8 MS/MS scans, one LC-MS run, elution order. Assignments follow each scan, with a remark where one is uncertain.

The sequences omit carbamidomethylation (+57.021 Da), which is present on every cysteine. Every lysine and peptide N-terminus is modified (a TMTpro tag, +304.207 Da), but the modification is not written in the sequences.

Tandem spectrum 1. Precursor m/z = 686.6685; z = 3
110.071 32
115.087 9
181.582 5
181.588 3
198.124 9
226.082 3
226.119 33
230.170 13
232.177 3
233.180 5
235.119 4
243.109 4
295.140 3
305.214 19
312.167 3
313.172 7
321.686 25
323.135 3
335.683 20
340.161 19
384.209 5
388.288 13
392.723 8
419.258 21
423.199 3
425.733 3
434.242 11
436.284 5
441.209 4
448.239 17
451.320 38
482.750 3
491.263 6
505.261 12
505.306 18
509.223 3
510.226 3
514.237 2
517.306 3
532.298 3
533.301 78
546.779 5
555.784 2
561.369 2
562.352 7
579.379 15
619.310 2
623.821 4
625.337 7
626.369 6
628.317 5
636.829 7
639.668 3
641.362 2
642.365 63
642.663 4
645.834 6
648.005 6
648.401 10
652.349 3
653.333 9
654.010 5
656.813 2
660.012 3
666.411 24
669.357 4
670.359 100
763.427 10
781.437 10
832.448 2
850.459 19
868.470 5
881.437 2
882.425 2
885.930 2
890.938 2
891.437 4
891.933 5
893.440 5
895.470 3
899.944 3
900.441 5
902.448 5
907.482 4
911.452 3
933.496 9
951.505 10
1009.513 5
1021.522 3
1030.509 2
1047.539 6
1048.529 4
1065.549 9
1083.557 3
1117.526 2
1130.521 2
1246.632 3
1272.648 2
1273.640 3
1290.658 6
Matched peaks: {"y1": 451.320, "y2": 579.379, "y3": 666.411, "y4": 781.437, "y5": 868.470, "b1": 419.258, "b2": 533.301, "b3": 670.359, "b3(2+)": 335.683, "b4(2+)": 384.209, "b5": 895.470, "b5(2+)": 448.239, "b6": 1009.513, "b6(2+)": 505.261, "y2-H2O": 561.369, "y2-NH3": 562.352, "y3-H2O": 648.401, "y4-H2O": 763.427, "y5-H2O": 850.459, "y5-H2O(2+)": 425.733, "y6-H3PO4": 951.505, "y7-H3PO4": 1065.549, "y9-H3PO4": 1290.658, "y9-H3PO4(2+)": 645.834, "b3-H2O": 652.349, "b3-NH3": 653.333, "b7-H3PO4(2+)": 546.779, "a2": 505.306, "a3": 642.365, "p-H3PO4(3+)": 654.010, "internal PQ-CO": 198.124, "internal PQ": 226.119, "internal HP": 235.119, "internal QN": 243.109, "internal PQN": 340.161, "immonium H": 110.071, "whole tag": 305.214}
ID: NNHPQNT[+79.9663]SDSQK (0.50); else NNHPQNTS[+79.9663]DSQK (0.50)

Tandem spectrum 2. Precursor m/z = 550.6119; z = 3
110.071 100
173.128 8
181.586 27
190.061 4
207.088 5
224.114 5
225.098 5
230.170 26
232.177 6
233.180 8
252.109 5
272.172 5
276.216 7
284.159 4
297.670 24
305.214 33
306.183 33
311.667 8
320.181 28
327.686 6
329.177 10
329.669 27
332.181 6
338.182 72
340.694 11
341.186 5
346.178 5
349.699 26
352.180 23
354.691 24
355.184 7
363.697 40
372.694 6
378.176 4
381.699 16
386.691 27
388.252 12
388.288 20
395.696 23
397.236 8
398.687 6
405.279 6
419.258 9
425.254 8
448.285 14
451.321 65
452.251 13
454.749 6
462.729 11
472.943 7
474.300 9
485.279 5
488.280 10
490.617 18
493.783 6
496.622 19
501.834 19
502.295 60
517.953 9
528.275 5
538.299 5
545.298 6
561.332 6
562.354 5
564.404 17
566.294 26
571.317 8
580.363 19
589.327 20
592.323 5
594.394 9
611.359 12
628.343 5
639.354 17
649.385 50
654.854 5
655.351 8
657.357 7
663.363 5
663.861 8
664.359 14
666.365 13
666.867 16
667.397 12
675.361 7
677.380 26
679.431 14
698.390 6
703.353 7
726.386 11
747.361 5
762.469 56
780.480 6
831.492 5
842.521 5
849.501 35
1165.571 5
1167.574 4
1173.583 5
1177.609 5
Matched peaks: {"y1": 451.321, "y2": 580.363, "y3": 747.361, "b1": 452.251, "b2": 566.294, "b3": 703.353, "b3(2+)": 352.180, "b4(2+)": 395.696, "y2-H2O": 562.354, "y3-H3PO4": 649.385, "y4-H3PO4": 762.469, "y5-H3PO4": 849.501, "y5-H3PO4(2+)": 425.254, "y6-H3PO4(2+)": 493.783, "b2-CH4SO": 502.295, "b3-CH4SO": 639.354, "b4-CH4SO": 726.386, "b4-H2O(2+)": 386.691, "a2": 538.299, "a3": 675.361, "p-H3PO4(3+)": 517.953, "internal HSI": 338.182, "immonium H": 110.071, "whole tag": 305.214}
ID: M[+15.9949]NHSIS[+79.9663]EK (0.55); else M[+15.9949]NHS[+79.9663]ISEK (0.45)
Source protein: Ubiquitin carboxyl-terminal hydrolase 1, putative (PF3D7_0104300, Q8I296)

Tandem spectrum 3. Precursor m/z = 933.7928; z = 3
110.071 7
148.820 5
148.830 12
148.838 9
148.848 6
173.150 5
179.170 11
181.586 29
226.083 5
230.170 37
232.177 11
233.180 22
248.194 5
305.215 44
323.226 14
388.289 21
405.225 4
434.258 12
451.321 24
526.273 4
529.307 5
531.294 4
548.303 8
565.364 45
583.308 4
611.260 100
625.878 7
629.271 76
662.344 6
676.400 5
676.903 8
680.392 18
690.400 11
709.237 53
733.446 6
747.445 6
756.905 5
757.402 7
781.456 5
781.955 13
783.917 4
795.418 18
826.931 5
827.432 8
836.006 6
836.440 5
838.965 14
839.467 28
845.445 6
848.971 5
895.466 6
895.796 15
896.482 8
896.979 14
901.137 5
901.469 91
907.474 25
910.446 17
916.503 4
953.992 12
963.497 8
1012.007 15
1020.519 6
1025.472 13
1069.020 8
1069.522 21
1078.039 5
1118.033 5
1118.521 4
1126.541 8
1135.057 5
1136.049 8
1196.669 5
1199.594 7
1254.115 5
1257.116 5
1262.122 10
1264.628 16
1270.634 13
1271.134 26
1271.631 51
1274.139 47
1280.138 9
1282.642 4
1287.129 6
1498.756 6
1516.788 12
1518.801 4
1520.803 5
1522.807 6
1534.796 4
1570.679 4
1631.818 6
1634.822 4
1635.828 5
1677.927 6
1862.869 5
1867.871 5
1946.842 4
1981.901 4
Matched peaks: {"y1": 451.321, "y2": 565.364, "y3": 680.392, "y4": 795.418, "y5": 910.446, "y6": 1025.472, "y12(2+)": 1069.522, "y13(2+)": 1126.541, "b1": 434.258, "b2": 548.303, "b3": 662.344, "b5(2+)": 625.878, "b6(2+)": 690.400, "y13-NH3(2+)": 1118.033, "b8-H3PO4(2+)": 781.456, "b9-H3PO4(2+)": 838.965, "b10-H3PO4(2+)": 896.482, "b11-H3PO4(2+)": 953.992, "b13-H3PO4(2+)": 1069.020, "p-H3PO4(3+)": 901.137, "whole tag": 305.215, "b9-H3PO4(2+) isotope": 839.467, "b10-H3PO4(2+) isotope": 896.979}
ID: ENNKREIS[+79.9663]DDDDDNK (0.99)
Elemental formula: C93[13C]21H187N26[15N]6O46P
Source protein: Uncharacterized protein (PF3D7_1419600, Q8ILQ4)
Residues the ladder does not order: K4-R5, I7-D9

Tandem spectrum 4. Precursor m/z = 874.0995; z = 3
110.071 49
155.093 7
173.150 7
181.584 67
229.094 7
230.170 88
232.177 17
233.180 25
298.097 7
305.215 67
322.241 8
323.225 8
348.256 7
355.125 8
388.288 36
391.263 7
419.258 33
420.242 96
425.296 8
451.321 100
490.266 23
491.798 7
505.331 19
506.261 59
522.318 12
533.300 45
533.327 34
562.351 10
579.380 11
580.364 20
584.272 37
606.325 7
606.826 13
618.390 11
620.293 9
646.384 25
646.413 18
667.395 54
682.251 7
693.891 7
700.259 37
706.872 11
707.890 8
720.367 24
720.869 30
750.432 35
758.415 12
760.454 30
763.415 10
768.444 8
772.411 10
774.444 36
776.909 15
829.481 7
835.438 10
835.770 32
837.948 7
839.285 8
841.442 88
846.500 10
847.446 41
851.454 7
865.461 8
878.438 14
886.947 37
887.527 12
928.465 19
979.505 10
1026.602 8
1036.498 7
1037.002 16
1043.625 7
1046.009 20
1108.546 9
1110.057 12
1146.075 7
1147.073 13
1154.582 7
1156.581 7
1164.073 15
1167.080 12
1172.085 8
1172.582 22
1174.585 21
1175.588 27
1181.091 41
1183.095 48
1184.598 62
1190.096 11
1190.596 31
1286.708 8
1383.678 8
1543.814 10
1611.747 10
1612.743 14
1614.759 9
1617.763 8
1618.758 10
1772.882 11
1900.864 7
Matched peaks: {"y1": 451.321, "y2": 580.364, "y3": 667.395, "b1": 419.258, "b2": 533.300, "b3": 646.384, "b4": 774.444, "b5": 887.527, "b6": 1043.625, "b6(2+)": 522.318, "b8": 1286.708, "b9(2+)": 707.890, "b10": 1543.814, "b10(2+)": 772.411, "b12": 1772.882, "b12(2+)": 886.947, "y2-H2O": 562.351, "y4-H3PO4": 750.432, "y5-H3PO4": 865.461, "y6-H3PO4": 979.505, "y7-H3PO4": 1108.546, "b6-NH3": 1026.602, "b12-NH3(2+)": 878.438, "b13-H3PO4(2+)": 928.465, "b15-H3PO4(2+)": 1036.498, "a1": 391.263, "a3": 618.390, "p-H3PO4(3+)": 841.442, "whole tag": 305.215, "b15-H3PO4(2+) isotope": 1037.002}
ID: NNIQLRENQENDT[+79.9663]SEK (0.98)
Elemental formula: C92[13C]14H177N28[15N]4O42P
Source protein: Uncharacterized protein (PF3D7_0504800, C0H4C4)
Residues the ladder does not order: E7-N8, N11-D12

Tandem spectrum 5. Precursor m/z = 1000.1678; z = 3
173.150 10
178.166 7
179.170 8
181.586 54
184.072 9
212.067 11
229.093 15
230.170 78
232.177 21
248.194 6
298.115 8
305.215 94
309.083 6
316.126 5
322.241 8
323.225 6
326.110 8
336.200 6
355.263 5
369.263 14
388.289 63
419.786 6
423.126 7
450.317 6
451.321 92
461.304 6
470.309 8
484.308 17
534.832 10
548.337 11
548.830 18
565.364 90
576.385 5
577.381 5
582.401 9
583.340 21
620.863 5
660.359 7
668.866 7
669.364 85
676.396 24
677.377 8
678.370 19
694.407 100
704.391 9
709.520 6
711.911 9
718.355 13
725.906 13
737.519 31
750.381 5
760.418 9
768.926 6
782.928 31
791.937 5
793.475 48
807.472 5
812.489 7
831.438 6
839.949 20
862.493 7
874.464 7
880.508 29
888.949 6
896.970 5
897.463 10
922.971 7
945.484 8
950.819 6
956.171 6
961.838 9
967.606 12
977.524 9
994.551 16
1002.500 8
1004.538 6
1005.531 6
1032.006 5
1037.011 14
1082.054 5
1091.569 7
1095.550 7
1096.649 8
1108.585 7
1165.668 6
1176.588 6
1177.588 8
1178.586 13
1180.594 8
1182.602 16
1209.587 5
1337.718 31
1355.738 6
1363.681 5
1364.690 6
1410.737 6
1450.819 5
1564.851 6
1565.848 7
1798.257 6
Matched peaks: {"y1": 451.321, "y2": 565.364, "y3": 694.407, "y4": 793.475, "y5": 880.508, "y6": 994.551, "y7": 1108.585, "b1": 737.519, "b1(2+)": 369.263, "b2(2+)": 419.786, "b3": 967.606, "b3(2+)": 484.308, "b4": 1096.649, "b4(2+)": 548.830, "b7(2+)": 718.355, "y2-NH3": 548.337, "y3-H2O": 676.396, "y3-NH3": 677.377, "y5-H2O": 862.493, "y6-NH3": 977.524, "y7-NH3": 1091.569, "b5-H3PO4": 1165.668, "b5-H3PO4(2+)": 583.340, "b7-H3PO4": 1337.718, "b7-H3PO4(2+)": 669.364, "b8-H3PO4": 1450.819, "b8-H3PO4(2+)": 725.906, "b9-H3PO4": 1564.851, "b9-H3PO4(2+)": 782.928, "b10-H3PO4(2+)": 839.949, "b11-H3PO4(2+)": 896.970, "a1": 709.520, "internal NN": 229.093, "internal NNS-H2O": 298.115, "internal NNS": 316.126, "whole tag": 305.215, "b9-H3PO4 isotope": 1565.848}
ID: KTEES[+79.9663]GDLNNNNNSVENK (0.99)
Elemental formula: C102[13C]21H204N29[15N]6O48P
Source protein: Oocyst rupture protein 1, putative (PF3D7_1146600, Q8IHQ2)
Residues the ladder does not order: S5-D7, L8-N11

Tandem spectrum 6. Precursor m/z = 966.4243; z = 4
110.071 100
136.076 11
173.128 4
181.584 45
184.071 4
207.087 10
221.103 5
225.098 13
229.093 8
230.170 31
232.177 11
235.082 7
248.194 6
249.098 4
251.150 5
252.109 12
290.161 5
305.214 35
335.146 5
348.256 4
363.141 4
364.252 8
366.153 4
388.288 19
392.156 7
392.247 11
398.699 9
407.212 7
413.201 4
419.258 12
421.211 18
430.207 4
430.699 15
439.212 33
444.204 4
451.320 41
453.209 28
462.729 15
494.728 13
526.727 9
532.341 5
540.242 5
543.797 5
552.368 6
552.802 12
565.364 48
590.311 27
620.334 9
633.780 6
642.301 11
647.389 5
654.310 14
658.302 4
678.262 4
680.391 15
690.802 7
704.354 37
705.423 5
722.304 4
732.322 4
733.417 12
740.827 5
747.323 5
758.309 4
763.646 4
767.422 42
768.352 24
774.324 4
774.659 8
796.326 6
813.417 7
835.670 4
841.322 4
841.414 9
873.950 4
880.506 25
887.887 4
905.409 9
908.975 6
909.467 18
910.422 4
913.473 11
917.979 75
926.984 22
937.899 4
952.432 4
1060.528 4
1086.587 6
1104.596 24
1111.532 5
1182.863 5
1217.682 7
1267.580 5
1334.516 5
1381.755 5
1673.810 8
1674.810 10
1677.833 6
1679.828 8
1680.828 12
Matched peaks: {"y1": 451.320, "y2": 565.364, "y3": 680.391, "y4": 767.422, "y5": 880.506, "y7": 1104.596, "y7(2+)": 552.802, "y8": 1217.682, "b1": 392.247, "b3": 654.310, "b4": 768.352, "b5": 905.409, "b5(2+)": 453.209, "b6(2+)": 526.727, "b9(2+)": 722.304, "y7-H2O": 1086.587, "y7-H2O(2+)": 543.797, "b3-CH4SO": 590.311, "b4-CH4SO": 704.354, "b5-CH4SO": 841.414, "b5-H2O(2+)": 444.204, "a1": 364.252, "internal HNN": 366.153, "internal YNN": 392.156, "immonium H": 110.071, "immonium Y": 136.076, "whole tag": 305.214}
ID: SM[+15.9949]DNHM[+15.9949]YNNTYS[+79.9663]NEHNNYIHSLSDNK (0.35); else SM[+15.9949]DNHM[+15.9949]YNNTY[+79.9663]SNEHNNYIHSLSDNK (0.25); else SM[+15.9949]DNHM[+15.9949]YNNTYSNEHNNY[+79.9663]IHSLSDNK (0.20); else SM[+15.9949]DNHM[+15.9949]YNNT[+79.9663]YSNEHNNYIHSLSDNK (0.15)
Source protein: Uncharacterized protein (PF3D7_0508900, Q8I414)

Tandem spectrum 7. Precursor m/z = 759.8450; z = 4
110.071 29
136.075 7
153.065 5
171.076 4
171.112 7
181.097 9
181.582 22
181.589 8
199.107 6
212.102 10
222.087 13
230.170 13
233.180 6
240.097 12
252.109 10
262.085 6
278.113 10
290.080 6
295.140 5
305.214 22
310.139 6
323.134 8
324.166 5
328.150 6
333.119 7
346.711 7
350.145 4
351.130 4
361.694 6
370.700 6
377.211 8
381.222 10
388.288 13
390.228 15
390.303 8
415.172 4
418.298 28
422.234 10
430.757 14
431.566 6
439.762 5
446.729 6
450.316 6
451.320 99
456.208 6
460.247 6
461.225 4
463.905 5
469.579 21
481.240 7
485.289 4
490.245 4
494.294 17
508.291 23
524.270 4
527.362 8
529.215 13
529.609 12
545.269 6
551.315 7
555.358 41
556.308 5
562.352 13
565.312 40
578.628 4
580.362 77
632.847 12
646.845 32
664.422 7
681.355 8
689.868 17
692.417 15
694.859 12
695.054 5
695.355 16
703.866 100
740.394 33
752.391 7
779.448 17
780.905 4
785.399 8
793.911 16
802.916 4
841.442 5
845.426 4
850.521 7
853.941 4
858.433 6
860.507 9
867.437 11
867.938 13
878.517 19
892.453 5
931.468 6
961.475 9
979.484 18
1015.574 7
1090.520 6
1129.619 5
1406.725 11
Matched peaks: {"y1": 451.320, "y2": 580.362, "y3": 740.394, "y3(2+)": 370.700, "y4": 841.442, "b1": 418.298, "b2": 555.358, "b3": 692.417, "b3(2+)": 346.711, "b4": 779.448, "b4(2+)": 390.228, "b5": 878.517, "b5(2+)": 439.762, "b6": 1015.574, "b6(2+)": 508.291, "b7": 1129.619, "b7(2+)": 565.312, "b7(3+)": 377.211, "b8(2+)": 646.845, "b8(3+)": 431.566, "b9": 1406.725, "b9(2+)": 703.866, "b9(3+)": 469.579, "b10(2+)": 752.391, "b11(2+)": 802.916, "b12(2+)": 867.437, "b12(3+)": 578.628, "b13(2+)": 931.468, "y2-H2O": 562.352, "y3-H2O(2+)": 361.694, "b4-H2O(2+)": 381.222, "b5-H2O": 860.507, "b5-H2O(2+)": 430.757, "b7-H2O(2+)": 556.308, "b9-H2O(2+)": 694.859, "b9-NH3(2+)": 695.355, "b11-H2O(2+)": 793.911, "b12-H2O(2+)": 858.433, "a1": 390.303, "a2": 527.362, "a3": 664.422, "a5": 850.521, "internal PT-CO": 171.112, "internal PT-H2O": 181.097, "internal PT": 199.107, "internal NP": 212.102, "internal HN": 252.109, "internal TC": 262.085, "internal NY": 278.113, "internal CE": 290.080, "internal PTE-H2O": 310.139, "internal HSV": 324.166, "internal PTE": 328.150, "internal HNY": 415.172, "internal PTEQ": 456.208, "internal HHSV": 461.225, "internal HNYN": 529.215, "immonium H": 110.071, "immonium Y": 136.075, "whole tag": 305.214, "b12(2+) isotope": 867.938}
ID: IHHSVHNYNPTEQS[+79.9663]S[+79.9663]TCEK (0.75); else IHHSVHNYNPT[+79.9663]EQSS[+79.9663]TCEK (0.10); else IHHSVHNYNPT[+79.9663]EQS[+79.9663]STCEK (0.10)
Source protein: Uncharacterized protein (PF3D7_0922800, C0H552)

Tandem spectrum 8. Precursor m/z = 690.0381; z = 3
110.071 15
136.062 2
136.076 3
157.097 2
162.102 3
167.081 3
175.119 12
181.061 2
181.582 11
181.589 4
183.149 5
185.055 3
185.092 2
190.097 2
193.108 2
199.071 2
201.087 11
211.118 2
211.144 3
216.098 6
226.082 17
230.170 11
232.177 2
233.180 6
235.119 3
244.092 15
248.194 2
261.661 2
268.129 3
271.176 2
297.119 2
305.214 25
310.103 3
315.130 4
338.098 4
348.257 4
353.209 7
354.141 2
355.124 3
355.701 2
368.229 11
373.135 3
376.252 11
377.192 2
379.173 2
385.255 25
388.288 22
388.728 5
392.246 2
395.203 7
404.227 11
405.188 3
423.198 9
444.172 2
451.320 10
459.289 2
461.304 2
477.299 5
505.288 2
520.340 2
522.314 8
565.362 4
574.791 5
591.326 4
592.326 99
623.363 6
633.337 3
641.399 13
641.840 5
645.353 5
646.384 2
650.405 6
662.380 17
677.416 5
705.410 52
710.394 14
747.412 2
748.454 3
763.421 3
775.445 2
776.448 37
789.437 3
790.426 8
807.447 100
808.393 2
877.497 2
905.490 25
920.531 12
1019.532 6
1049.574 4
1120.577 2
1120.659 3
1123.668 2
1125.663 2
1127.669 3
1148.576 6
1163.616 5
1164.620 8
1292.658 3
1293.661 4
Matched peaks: {"y1": 175.119, "y3": 385.255, "y4": 522.314, "y4(2+)": 261.661, "y5": 623.363, "y6": 710.394, "y6(2+)": 355.701, "y7": 807.447, "y7(2+)": 404.227, "y8": 920.531, "y9": 1049.574, "y10": 1163.616, "y11": 1292.658, "b1": 376.252, "b2": 477.299, "b3": 592.326, "b4": 705.410, "b5": 776.448, "b6": 905.490, "b7": 1019.532, "b8": 1148.576, "y2-NH3": 271.176, "y3-NH3": 368.229, "y4-NH3": 505.288, "y7-H2O": 789.437, "y7-NH3": 790.426, "b2-H2O": 459.289, "a1": 348.257, "a4": 677.416, "a5": 748.454, "a6": 877.497, "a8": 1120.577, "internal PS-CO": 157.097, "internal PS-H2O": 167.081, "internal LP-CO": 183.149, "internal PS": 185.092, "internal AE": 201.087, "internal LP": 211.144, "internal EN-CO": 216.098, "internal EN-H2O": 226.082, "internal HP": 235.119, "internal EN": 244.092, "internal AEN-H2O": 297.119, "internal AEN": 315.130, "internal ENE-H2O": 355.124, "internal ENE": 373.135, "internal PSTH": 423.198, "internal AENE": 444.172, "internal PSTHPI": 633.337, "immonium H": 110.071, "whole tag": 305.214, "y11 isotope": 1293.661}
ID: ATDIAENELPSTHPIR (0.99)
Elemental formula: C83[13C]7H147N23[15N]2O30
Source protein: 14-3-3 protein I (14-3-3I, C0H4V6)
Residues the ladder does not order: P14-I15

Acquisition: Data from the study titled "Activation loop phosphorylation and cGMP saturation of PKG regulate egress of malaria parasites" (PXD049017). Organism(s): Plasmodium falciparum 3D7. Conditions of this sample: strain: 3D7; material: schizonts; treatment: compound 2 for 2 h then washout for 15 min; extract: phosphopeptides (SMOAC TiO2 and Fe-NTA), high pH reversed-phase fraction; tmt mix: PKG-GFP control, pkg T695A and pkg T695E lines (rapamycin treated), 3 biological x 2 technical replicates; fraction: 4. Protease used: trypsin. MS2 spectra: HCD, acquired on Orbitrap Eclipse.